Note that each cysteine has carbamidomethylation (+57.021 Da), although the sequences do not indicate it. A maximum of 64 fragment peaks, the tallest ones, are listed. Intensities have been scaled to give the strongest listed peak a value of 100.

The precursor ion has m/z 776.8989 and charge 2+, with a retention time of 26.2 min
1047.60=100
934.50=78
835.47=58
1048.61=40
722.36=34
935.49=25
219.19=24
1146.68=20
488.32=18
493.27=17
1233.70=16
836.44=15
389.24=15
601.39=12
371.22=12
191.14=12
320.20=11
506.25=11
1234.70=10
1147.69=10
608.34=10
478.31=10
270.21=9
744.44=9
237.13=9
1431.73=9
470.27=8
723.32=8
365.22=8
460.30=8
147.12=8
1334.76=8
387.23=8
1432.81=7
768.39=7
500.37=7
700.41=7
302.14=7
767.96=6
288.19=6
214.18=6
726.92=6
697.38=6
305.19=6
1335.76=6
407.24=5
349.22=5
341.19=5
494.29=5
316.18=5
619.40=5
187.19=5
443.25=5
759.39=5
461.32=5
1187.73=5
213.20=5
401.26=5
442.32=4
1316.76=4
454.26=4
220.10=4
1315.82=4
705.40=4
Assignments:
147.12 y1
349.22 y3
493.27 y5
608.34 y6
722.36 y7
835.47 y8
934.50 y9
1047.60 y10
1146.68 y11
1233.70 y12
1334.76 y13
219.19 b2
320.20 b3
407.24 b4
506.25 b5
619.40 b6
705.40 y7-NH3
1316.76 y13-H2O
302.14 b3-H2O
389.24 b4-H2O
488.32 b5-H2O
601.39 b6-H2O
700.41 b7-H2O
1187.73 b12-NH3
191.14 a2
478.31 a5
767.96 prec-H2O^2+
494.29 y5 iso1
723.32 y7 iso1
836.44 y8 iso1
935.49 y9 iso1
1048.61 y10 iso1
1147.69 y11 iso1
1234.70 y12 iso1
1335.76 y13 iso1
Peptide: FATSVLVINDGSSDK
Confidence: high, 99%
Precursor mass error: +3.3 ppm; Matched intensity: 77%; Bond coverage: 11 of 14; From protein: Glycosyl transferase family 2 (Nmar_0165, A9A1U0); Position in protein: 40-54; Precursor neutral mass: 1551.783 Da; Order taken from the database: F1-A2, G11-S12, S13-D14

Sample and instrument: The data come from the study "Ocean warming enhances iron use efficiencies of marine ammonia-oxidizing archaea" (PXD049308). Source species: Nitrosopumilus maritimus SCM1. Sample conditions: strain: SCM1; material: whole cells; medium: trace metal clean medium with 1 mM ammonia. Peptides were generated by digestion with trypsin. Instrument: Orbitrap Fusion. MS2 resolution: low (0.5 m/z tolerance).